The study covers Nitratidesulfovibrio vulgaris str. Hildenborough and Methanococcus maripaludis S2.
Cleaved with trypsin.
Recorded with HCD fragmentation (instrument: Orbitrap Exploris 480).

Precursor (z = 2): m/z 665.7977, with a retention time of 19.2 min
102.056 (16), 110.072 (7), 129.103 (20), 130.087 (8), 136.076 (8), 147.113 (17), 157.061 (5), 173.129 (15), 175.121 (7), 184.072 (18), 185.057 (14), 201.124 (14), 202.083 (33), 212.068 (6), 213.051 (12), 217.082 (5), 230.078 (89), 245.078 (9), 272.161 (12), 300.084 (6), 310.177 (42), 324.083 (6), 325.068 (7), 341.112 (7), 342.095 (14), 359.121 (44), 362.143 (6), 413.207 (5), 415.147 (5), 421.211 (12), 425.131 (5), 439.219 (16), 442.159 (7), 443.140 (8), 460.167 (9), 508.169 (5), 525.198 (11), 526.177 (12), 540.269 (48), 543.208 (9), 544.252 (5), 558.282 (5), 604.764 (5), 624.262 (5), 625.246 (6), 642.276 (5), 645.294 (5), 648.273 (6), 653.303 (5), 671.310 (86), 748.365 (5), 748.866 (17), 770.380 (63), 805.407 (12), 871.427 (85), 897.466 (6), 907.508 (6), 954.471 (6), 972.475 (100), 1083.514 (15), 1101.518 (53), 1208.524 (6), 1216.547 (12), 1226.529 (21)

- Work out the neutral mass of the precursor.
  Computed: 1329.581 Da. Method: (m/z − 1.00728) × 2.

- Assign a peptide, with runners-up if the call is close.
  1) NDETTVMTEYK (prob. 0.99)

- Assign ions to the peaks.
  y1 at 147.113, y2 at 310.177, y3 at 439.219, y4 at 540.269, y5 at 671.310, y6 at 770.380, y7 at 871.427, y8 at 972.475, y9 at 1101.518, y10 at 1216.547, b2 at 230.078, b3 at 359.121, b4 at 460.167, y1-H2O at 129.103, y1-NH3 at 130.087, y3-H2O at 421.211, y5-H2O at 653.303, y8-H2O at 954.471, y9-H2O at 1083.514, b2-H2O at 212.068, b2-NH3 at 213.051, b3-H2O at 341.112, b3-NH3 at 342.095, b4-H2O at 442.159, b4-NH3 at 443.140, b5-H2O at 543.208, b6-H2O at 642.276, a2 at 202.083, int(TV-CO) at 173.129, int(TV) at 201.124, int(DE-CO) at 217.082, int(DE) at 245.078, imm E at 102.056, imm Y at 136.076

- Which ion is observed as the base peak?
  m/z 972.475 = y8; the last 8 residues (TTVMTEYK), charge 1+.

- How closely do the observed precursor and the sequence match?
  The calculated m/z is 665.7952, so the error is +3.8 ppm.